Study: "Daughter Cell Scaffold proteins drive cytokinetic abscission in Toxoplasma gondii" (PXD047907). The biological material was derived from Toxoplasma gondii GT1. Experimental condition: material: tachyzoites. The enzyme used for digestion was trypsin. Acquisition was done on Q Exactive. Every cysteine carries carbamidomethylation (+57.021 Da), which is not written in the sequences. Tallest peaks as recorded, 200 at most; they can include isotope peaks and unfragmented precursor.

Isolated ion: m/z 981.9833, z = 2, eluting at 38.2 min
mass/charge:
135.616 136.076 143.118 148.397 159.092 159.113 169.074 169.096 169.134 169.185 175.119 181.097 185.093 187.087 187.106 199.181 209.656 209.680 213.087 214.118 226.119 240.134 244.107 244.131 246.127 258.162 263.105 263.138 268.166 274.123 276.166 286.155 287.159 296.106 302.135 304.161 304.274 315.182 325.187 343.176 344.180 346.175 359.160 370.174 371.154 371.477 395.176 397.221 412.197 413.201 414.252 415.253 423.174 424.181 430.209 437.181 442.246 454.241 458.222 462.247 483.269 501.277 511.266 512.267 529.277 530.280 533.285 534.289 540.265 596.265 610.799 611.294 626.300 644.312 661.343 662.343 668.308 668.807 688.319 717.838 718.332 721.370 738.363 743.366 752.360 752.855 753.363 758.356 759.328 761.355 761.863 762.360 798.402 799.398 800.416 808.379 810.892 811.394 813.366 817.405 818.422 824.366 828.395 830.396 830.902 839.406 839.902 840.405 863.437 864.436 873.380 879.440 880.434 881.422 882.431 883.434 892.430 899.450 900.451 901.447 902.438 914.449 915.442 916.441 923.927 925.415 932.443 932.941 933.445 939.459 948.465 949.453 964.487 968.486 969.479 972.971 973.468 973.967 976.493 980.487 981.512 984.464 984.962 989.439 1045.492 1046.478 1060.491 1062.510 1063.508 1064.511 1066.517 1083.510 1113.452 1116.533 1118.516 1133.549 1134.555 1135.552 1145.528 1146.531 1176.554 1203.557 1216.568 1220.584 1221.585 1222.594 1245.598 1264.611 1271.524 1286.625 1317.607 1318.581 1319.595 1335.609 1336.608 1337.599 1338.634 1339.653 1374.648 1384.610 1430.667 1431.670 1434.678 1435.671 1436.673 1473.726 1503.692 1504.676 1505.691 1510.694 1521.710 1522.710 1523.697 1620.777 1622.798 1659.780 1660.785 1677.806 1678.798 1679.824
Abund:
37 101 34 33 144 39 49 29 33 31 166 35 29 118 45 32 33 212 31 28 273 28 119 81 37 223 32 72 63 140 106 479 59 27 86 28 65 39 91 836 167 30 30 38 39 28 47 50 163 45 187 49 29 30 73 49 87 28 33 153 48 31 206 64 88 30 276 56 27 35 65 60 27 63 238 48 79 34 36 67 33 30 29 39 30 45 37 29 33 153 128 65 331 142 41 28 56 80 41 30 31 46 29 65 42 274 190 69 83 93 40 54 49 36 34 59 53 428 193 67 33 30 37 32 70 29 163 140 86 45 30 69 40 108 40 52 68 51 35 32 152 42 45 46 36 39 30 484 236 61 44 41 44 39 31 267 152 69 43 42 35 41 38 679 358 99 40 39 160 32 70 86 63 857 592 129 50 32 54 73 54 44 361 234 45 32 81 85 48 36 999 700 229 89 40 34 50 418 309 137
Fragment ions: [(175.119, "y1"), (276.166, "y2"), (462.247, "y3"), (533.285, "y4"), (661.343, "y5"), (798.402, "y6"), (899.450, "y7"), (1062.510, "y8"), (1133.549, "y9"), (1220.584, "y10"), (610.799, "y10++"), (1335.609, "y11"), (668.308, "y11++"), (1434.678, "y12"), (717.838, "y12++"), (1521.710, "y13"), (761.355, "y13++"), (1620.777, "y14"), (810.892, "y14++"), (1677.806, "y15"), (839.406, "y15++"), (932.443, "y16++"), (286.155, "b2"), (343.176, "b3"), (442.246, "b4"), (529.277, "b5"), (743.366, "b7"), (1430.667, "b13"), (644.312, "y5-NH3"), (1045.492, "y8-NH3"), (1116.533, "y9-NH3"), (1203.557, "y10-NH3"), (1317.607, "y11-H2O"), (1318.581, "y11-NH3"), (1503.692, "y13-H2O"), (1504.676, "y13-NH3"), (752.360, "y13-H2O++"), (1659.780, "y15-H2O"), (1660.785, "y15-NH3"), (923.927, "y16-NH3++"), (511.266, "b5-H2O"), (883.434, "b9-H2O"), (258.162, "a2"), (315.182, "a3"), (414.252, "a4"), (972.971, "precursor-H2O++"), (973.468, "precursor-NH3++"), (159.113, "VS-CO internal"), (169.096, "VS-H2O internal"), (187.106, "VS internal"), (226.119, "GVS-H2O internal"), (244.107, "WG internal"), (244.131, "GVS internal"), (302.135, "SVD internal"), (430.209, "WGVS internal"), (136.076, "immonium Y"), (159.092, "immonium W"), (287.159, "b2 iso1"), (344.180, "b3 iso1"), (415.253, "a4 iso1"), (512.267, "b5-H2O iso1"), (530.280, "b5 iso1"), (534.289, "y4 iso1"), (662.343, "y5 iso1"), (668.807, "y11++ iso1"), (752.855, "y13-H2O++ iso1"), (753.363, "y13-H2O++ iso2"), (799.398, "y6 iso1"), (811.394, "y14++ iso1"), (839.902, "y15++ iso1"), (840.405, "y15++ iso2"), (900.451, "y7 iso1"), (901.447, "y7 iso2"), (932.941, "y16++ iso1"), (933.445, "y16++ iso2"), (973.967, "precursor-NH3++ iso1"), (1063.508, "y8 iso1"), (1064.511, "y8 iso2"), (1134.555, "y9 iso1"), (1135.552, "y9 iso2"), (1221.585, "y10 iso1"), (1222.594, "y10 iso2"), (1319.595, "y11-NH3 iso1"), (1336.608, "y11 iso1"), (1431.670, "b13 iso1"), (1435.671, "y12 iso1"), (1436.673, "y12 iso2"), (1505.691, "y13-NH3 iso1"), (1522.710, "y13 iso1"), (1678.798, "y15 iso1")]
Proposed peptide: VWGVSVDSAYTHQAWTR
Certainty: almost certain, 99%
Alternative assignments: none found
Elemental formula: C89H127N25O26
Calculated mass: 1961.9384 Da
Mass error: +6.9 ppm
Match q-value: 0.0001
Species: Toxoplasma gondii
Residues whose order the peaks leave open: none